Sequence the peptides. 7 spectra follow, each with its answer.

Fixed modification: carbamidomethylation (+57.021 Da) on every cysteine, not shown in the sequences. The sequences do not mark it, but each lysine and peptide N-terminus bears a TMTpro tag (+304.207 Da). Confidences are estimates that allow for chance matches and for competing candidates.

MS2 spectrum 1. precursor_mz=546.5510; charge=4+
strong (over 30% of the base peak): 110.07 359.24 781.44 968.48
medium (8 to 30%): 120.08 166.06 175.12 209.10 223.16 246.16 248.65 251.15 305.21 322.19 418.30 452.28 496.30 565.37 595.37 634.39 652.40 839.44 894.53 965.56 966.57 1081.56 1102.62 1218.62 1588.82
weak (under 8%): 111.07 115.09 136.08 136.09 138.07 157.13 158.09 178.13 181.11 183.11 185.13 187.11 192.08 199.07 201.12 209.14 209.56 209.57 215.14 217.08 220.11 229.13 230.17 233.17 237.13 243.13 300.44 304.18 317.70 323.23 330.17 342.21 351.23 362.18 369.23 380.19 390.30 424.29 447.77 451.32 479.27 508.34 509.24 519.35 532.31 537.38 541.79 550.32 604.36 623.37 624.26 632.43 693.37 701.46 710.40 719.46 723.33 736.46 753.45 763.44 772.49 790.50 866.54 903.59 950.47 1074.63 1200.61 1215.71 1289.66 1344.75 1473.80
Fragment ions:
| m/z | ion |
|---|---|
| 175.12 | y1 +R |
| 246.16 | y2 +A |
| 359.24 | y3 +L |
| 496.30 | y4 +H |
| 248.65 | y4++ |
| 595.37 | y5 +V |
| 710.40 | y6 +D |
| 839.44 | y7 +E |
| 968.48 | y8 +E |
| 1081.56 | y9 +L |
| 1218.62 | y10 +H |
| 1289.66 | y11 +A |
| 452.28 | b1 +F |
| 565.37 | b2 +L |
| 652.40 | b3 +S |
| 781.44 | b4 +E |
| 894.53 | b5 +L |
| 965.56 | b6 +A |
| 1102.62 | b7 +H |
| 1215.71 | b8 +L |
| 1344.75 | b9 +E |
| 1473.80 | b10 +E |
| 1588.82 | b11 +D |
| 158.09 | y1-NH3 |
| 229.13 | y2-NH3 |
| 342.21 | y3-NH3 |
| 479.27 | y4-NH3 |
| 693.37 | y6-NH3 |
| 950.47 | y8-H2O |
| 1200.61 | y10-H2O |
| 634.39 | b3-H2O |
| 763.44 | b4-H2O |
| 424.29 | a1 |
| 537.38 | a2 |
| 753.45 | a4 |
| 866.54 | a5 |
| 1074.63 | a7 |
| 157.13 | int(LA-CO) |
| 181.11 | int(AH-CO) |
| 183.11 | int(LS-H2O) |
| 185.13 | int(LA) |
| 199.07 | int(SE-H2O) |
| 201.12 | int(LS) |
| 209.10 | int(AH) |
| 209.14 | int(VH-CO) |
| 215.14 | int(EL-CO) |
| 217.08 | int(SE) |
| 223.16 | int(HL-CO) |
| 237.13 | int(VH) |
| 243.13 | int(EL) |
| 251.15 | int(HL) |
| 322.19 | int(LAH) |
| 330.17 | int(LSE) |
| 362.18 | int(HLE-H2O) |
| 380.19 | int(HLE) |
| 509.24 | int(HLEE) |
| 110.07 | H immonium |
| 120.08 | F immonium |
| 305.21 | whole tag |
Peptide candidates: {"FLSELAHLEEDVHLAR": 0.99}
Precursor neutral mass: 2182.175 Da

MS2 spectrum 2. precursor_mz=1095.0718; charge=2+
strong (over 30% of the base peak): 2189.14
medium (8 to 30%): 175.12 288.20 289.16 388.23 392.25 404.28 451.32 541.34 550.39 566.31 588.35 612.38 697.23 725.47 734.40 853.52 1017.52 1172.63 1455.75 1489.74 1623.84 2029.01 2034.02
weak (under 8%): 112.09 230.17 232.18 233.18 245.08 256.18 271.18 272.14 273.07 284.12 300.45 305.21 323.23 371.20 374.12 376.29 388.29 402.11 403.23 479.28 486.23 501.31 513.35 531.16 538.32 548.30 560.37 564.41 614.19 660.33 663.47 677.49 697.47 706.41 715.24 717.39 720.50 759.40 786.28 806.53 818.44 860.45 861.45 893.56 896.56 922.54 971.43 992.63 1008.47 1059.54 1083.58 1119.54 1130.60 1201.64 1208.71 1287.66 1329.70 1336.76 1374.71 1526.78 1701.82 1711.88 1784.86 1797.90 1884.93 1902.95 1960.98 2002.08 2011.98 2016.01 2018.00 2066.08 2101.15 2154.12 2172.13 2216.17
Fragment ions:
| m/z | ion |
|---|---|
| 175.12 | y1 +R |
| 288.20 | y2 +L |
| 403.23 | y3 +D |
| 660.33 | y5 +QE |
| 759.40 | y6 +V |
| 860.45 | y7 +T |
| 1059.54 | y9 +AQ |
| 1172.63 | y10 +I |
| 1287.66 | y11 +D |
| 1455.75 | y13 +PA |
| 1526.78 | y14 +A |
| 1623.84 | y15 +P |
| 1797.90 | y17 +SS |
| 392.25 | b1 +S |
| 479.28 | b2 +S |
| 566.31 | b3 +S |
| 734.40 | b5 +PA |
| 1017.52 | b8 +PAD |
| 1130.60 | b9 +I |
| 1201.64 | b10 +A |
| 1329.70 | b11 +Q |
| 271.18 | y2-NH3 |
| 548.30 | b3-H2O |
| 538.32 | a3 |
| 706.41 | a5 |
| 2189.14 | prec |
| 284.12 | int(PAD) |
| 112.09 | R-NH3 immonium |
| 305.21 | whole tag |
| 861.45 | y7 isotope |
Peptide candidates: {"SSSPAPADIAQTVQEDLR": 0.99}
Precursor neutral mass: 2188.129 Da

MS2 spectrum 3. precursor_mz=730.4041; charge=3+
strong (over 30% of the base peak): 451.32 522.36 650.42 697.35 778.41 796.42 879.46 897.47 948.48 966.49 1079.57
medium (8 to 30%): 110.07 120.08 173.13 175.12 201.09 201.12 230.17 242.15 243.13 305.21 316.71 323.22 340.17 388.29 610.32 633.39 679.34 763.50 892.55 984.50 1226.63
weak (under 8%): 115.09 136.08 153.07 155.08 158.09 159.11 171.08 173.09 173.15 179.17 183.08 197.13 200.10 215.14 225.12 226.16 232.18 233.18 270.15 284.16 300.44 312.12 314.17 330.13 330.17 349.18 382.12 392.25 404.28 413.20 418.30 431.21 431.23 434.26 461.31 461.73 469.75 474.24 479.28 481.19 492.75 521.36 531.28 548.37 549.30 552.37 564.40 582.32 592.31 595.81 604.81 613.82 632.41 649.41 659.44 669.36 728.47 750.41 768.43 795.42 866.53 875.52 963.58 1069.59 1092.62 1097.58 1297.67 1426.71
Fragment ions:
| m/z | ion |
|---|---|
| 451.32 | y1 +K |
| 226.16 | y1++ |
| 522.36 | y2 +A |
| 650.42 | y3 +Q |
| 763.50 | y4 +L |
| 892.55 | y5 +E |
| 963.58 | y6 +A |
| 1092.62 | y7 +E |
| 392.25 | b1 +S |
| 479.28 | b2 +S |
| 610.32 | b3 +M |
| 697.35 | b4 +S |
| 796.42 | b5 +V |
| 897.47 | b6 +T |
| 984.50 | b7 +S |
| 1097.58 | b8 +L |
| 1226.63 | b9 +E |
| 1297.67 | b10 +A |
| 1426.71 | b11 +E |
| 632.41 | y3-H2O |
| 633.39 | y3-NH3 |
| 875.52 | y5-NH3 |
| 592.31 | b3-H2O |
| 679.34 | b4-H2O |
| 778.41 | b5-H2O |
| 879.46 | b6-H2O |
| 966.49 | b7-H2O |
| 1079.57 | b8-H2O |
| 582.32 | a3 |
| 669.36 | a4 |
| 768.43 | a5 |
| 1069.59 | a8 |
| 173.09 | int(EA-CO) |
| 173.13 | int(VT-CO) |
| 183.08 | int(EA-H2O) |
| 200.10 | int(QA) |
| 201.09 | int(EA) |
| 201.12 | int(VT) |
| 215.14 | int(LE-CO) |
| 225.12 | int(LE-H2O) |
| 242.15 | int(LQ) |
| 243.13 | int(LE) |
| 312.12 | int(EAE-H2O) |
| 314.17 | int(LEA) |
| 330.13 | int(EAE) |
| 330.17 | int(SLE) |
| 305.21 | whole tag |
Peptide candidates: {"SSMSVTSLEAELQAK": 0.99}
Precursor neutral mass: 2188.190 Da

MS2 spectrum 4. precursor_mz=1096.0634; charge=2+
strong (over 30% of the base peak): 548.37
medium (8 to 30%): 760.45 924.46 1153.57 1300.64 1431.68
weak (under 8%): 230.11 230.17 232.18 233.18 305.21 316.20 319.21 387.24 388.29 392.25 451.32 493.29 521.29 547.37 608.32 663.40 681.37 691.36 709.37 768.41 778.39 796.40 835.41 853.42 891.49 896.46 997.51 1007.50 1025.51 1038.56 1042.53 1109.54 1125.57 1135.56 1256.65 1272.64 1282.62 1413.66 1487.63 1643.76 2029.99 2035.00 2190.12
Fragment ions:
| m/z | ion |
|---|---|
| 451.32 | y1 +K |
| 548.37 | y2 +P |
| 663.40 | y3 +D |
| 760.45 | y4 +P |
| 891.49 | y5 +M |
| 1038.56 | y6 +F |
| 392.25 | b1 +S |
| 521.29 | b2 +E |
| 608.32 | b3 +S |
| 709.37 | b4 +T |
| 796.40 | b5 +S |
| 853.42 | b6 +G |
| 924.46 | b7 +A |
| 1025.51 | b8 +T |
| 1153.57 | b9 +Q |
| 1300.64 | b10 +F |
| 1431.68 | b11 +M |
| 1643.76 | b13 +PD |
| 691.36 | b4-H2O |
| 778.39 | b5-H2O |
| 835.41 | b6-H2O |
| 1007.50 | b8-H2O |
| 1135.56 | b9-H2O |
| 1282.62 | b10-H2O |
| 1413.66 | b11-H2O |
| 493.29 | a2 |
| 681.37 | a4 |
| 768.41 | a5 |
| 896.46 | a7 |
| 997.51 | a8 |
| 1125.57 | a9 |
| 1272.64 | a10 |
| 230.11 | int(TQ) |
| 305.21 | whole tag |
Peptide candidates: {"SESTSGATQFMPDPK": 0.99}
Precursor neutral mass: 2190.112 Da

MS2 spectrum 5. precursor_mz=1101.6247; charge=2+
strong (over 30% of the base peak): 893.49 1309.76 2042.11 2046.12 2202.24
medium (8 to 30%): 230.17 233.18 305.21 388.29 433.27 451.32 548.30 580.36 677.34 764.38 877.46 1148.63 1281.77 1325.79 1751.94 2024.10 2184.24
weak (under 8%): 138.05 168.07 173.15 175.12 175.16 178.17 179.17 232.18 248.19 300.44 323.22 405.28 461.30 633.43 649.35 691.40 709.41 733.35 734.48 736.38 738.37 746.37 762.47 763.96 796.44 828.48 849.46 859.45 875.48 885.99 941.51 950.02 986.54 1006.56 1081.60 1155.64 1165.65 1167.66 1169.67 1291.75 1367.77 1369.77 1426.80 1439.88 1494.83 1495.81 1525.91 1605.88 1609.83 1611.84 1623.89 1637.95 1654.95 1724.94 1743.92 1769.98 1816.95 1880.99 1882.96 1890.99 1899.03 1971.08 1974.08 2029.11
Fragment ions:
| m/z | ion |
|---|---|
| 451.32 | y1 +K |
| 580.36 | y2 +E |
| 709.41 | y3 +E |
| 796.44 | y4 +S |
| 893.49 | y5 +P |
| 1325.79 | y6 +K |
| 1525.91 | y8 +SL |
| 1654.95 | y9 +E |
| 1769.98 | y10 +D |
| 433.27 | b1 +Q |
| 548.30 | b2 +D |
| 677.34 | b3 +E |
| 764.38 | b4 +S |
| 877.46 | b5 +L |
| 1309.76 | b6 +K |
| 1751.94 | b10 |
| 691.40 | y3-H2O |
| 875.48 | y5-H2O |
| 746.37 | b4-H2O |
| 859.45 | b5-H2O |
| 1291.75 | b6-H2O |
| 1605.88 | b9-NH3 |
| 405.28 | a1 |
| 649.35 | a3 |
| 736.38 | a4 |
| 849.46 | a5 |
| 1281.77 | a6 |
| 2202.24 | prec |
| 633.43 | int(SLK) |
| 762.47 | int(ESLK) |
| 305.21 | whole tag |
Peptide candidates: {"QDESLKPSEEK": 0.99}
Precursor neutral mass: 2201.235 Da

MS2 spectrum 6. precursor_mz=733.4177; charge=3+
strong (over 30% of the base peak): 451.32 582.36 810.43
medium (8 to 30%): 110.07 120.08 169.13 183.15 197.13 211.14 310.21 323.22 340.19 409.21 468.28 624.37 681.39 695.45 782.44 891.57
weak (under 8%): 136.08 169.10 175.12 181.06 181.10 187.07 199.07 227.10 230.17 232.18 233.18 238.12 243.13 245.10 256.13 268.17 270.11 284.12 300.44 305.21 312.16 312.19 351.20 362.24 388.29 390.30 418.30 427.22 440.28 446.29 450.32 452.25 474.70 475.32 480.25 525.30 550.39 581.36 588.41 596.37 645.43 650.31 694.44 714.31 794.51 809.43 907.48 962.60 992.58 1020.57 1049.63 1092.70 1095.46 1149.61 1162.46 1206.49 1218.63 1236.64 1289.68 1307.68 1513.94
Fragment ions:
| m/z | ion |
|---|---|
| 451.32 | y1 +K |
| 582.36 | y2 +M |
| 695.45 | y3 +L |
| 794.51 | y4 +V |
| 891.57 | y5 +P |
| 446.29 | y5++ |
| 962.60 | y6 +A |
| 1049.63 | y7 +S |
| 468.28 | b1 +Y |
| 525.30 | b2 +G |
| 624.37 | b3 +V |
| 681.39 | b4 +G |
| 810.43 | b5 +E |
| 907.48 | b6 +P |
| 1020.57 | b7 +L |
| 1149.61 | b8 +E |
| 1236.64 | b9 +S |
| 1307.68 | b10 +A |
| 1218.63 | b9-H2O |
| 1289.68 | b10-H2O |
| 440.28 | a1 |
| 596.37 | a3 |
| 782.44 | a5 |
| 992.58 | a7 |
| 169.10 | int(AP) |
| 169.13 | int(PV-CO) |
| 183.15 | int(PL-CO) |
| 187.07 | int(GE) |
| 197.13 | int(PV) |
| 211.14 | int(PL) |
| 227.10 | int(EP) |
| 243.13 | int(LE) |
| 268.17 | int(APV) |
| 284.12 | int(GEP) |
| 310.21 | int(PVL) |
| 340.19 | int(EPL) |
| 427.22 | int(PLES) |
| 136.08 | Y immonium |
| 305.21 | whole tag |
Peptide candidates: {"YGVGEPLESAPVLMK": 0.99}
Precursor neutral mass: 2197.231 Da

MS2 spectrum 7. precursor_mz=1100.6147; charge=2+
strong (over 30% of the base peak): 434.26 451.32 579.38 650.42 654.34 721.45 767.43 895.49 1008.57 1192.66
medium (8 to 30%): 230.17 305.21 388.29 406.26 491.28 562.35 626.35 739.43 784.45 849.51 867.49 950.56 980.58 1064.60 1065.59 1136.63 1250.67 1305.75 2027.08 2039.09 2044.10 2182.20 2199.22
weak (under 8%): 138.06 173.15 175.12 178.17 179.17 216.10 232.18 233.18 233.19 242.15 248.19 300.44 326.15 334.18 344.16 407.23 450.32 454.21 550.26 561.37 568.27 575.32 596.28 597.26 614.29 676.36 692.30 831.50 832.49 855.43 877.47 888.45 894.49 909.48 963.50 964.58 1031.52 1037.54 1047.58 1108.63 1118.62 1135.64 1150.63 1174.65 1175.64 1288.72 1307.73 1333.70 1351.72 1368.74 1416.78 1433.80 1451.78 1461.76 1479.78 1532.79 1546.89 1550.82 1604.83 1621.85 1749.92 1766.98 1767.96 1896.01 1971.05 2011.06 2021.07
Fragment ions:
| m/z | ion |
|---|---|
| 451.32 | y1 +K |
| 579.38 | y2 +Q |
| 650.42 | y3 +A |
| 721.45 | y4 +A |
| 849.51 | y5 +Q |
| 950.56 | y6 +T |
| 1064.60 | y7 +N |
| 1135.64 | y8 +A |
| 1192.66 | y9 +G |
| 1305.75 | y10 +I |
| 1433.80 | y11 +Q |
| 1546.89 | y12 +L |
| 1766.98 | y14 +GY |
| 434.26 | b1 +E |
| 491.28 | b2 +G |
| 654.34 | b3 +Y |
| 767.43 | b4 +L |
| 895.49 | b5 +Q |
| 1008.57 | b6 +I |
| 1065.59 | b7 +G |
| 1136.63 | b8 +A |
| 1250.67 | b9 +N |
| 1351.72 | b10 +T |
| 1479.78 | b11 +Q |
| 1550.82 | b12 +A |
| 1621.85 | b13 +A |
| 1749.92 | b14 +Q |
| 561.37 | y2-H2O |
| 562.35 | y2-NH3 |
| 832.49 | y5-NH3 |
| 1174.65 | y9-H2O |
| 1175.64 | y9-NH3 |
| 1288.72 | y10-NH3 |
| 1416.78 | y11-NH3 |
| 877.47 | b5-H2O |
| 1047.58 | b7-H2O |
| 1118.62 | b8-H2O |
| 1333.70 | b10-H2O |
| 1461.76 | b11-H2O |
| 1604.83 | b13-NH3 |
| 406.26 | a1 |
| 626.35 | a3 |
| 739.43 | a4 |
| 867.49 | a5 |
| 980.58 | a6 |
| 1108.63 | a8 |
| 1451.78 | a11 |
| 216.10 | int(NT) |
| 242.15 | int(LQ) |
| 326.15 | int(NTQ-H2O) |
| 334.18 | int(GYL) |
| 344.16 | int(NTQ) |
| 305.21 | whole tag |
Peptide candidates: {"EGYLQIGANTQAAQK": 0.99}
Precursor neutral mass: 2199.215 Da

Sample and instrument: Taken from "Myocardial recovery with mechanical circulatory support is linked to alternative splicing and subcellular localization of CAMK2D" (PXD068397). Taxon: Homo sapiens. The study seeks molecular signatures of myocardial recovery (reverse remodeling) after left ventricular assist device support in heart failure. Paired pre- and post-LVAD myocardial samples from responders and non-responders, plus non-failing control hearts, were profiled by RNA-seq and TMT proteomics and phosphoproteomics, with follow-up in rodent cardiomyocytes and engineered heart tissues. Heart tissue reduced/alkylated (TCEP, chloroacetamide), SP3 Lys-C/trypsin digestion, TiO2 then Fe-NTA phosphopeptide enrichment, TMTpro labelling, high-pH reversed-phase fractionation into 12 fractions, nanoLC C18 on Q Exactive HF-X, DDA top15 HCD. The proteins underwent trypsin digestion. Instrument = Q Exactive HF-X. These are deconvoluted peaks, so an ion of higher charge, the precursor included, can appear at its 1+ m/z.